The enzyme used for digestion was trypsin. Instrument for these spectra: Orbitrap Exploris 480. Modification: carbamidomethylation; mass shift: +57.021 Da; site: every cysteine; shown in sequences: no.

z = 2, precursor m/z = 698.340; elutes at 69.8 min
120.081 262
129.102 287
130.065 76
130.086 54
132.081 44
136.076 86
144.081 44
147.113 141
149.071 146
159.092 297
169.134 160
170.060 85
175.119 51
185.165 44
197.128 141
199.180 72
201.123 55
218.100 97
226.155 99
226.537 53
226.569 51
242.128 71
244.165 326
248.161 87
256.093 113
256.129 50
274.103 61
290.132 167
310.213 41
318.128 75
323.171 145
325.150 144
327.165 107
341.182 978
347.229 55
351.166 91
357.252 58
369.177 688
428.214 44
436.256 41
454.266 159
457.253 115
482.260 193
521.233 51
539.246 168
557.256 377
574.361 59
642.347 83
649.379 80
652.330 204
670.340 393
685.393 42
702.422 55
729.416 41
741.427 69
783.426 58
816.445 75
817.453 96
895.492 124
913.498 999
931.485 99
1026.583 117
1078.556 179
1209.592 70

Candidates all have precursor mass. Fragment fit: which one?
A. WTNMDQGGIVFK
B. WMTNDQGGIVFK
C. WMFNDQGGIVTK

C
Counting the matched b and y ions gives 2 for A, 4 for B and 9 for C.

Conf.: confident, 99%
What each peak is: imm(F) (120.081), y1-H2O (129.102), y1-NH3 (130.086), y1 (147.113), imm(W) (159.092), y2 (248.161), a2 (290.132), b2 (318.128), y3 (347.229), y6 (574.361), y7-NH3 (685.393), y7 (702.422), y9 (931.485), y10 (1078.556), y11 (1209.592)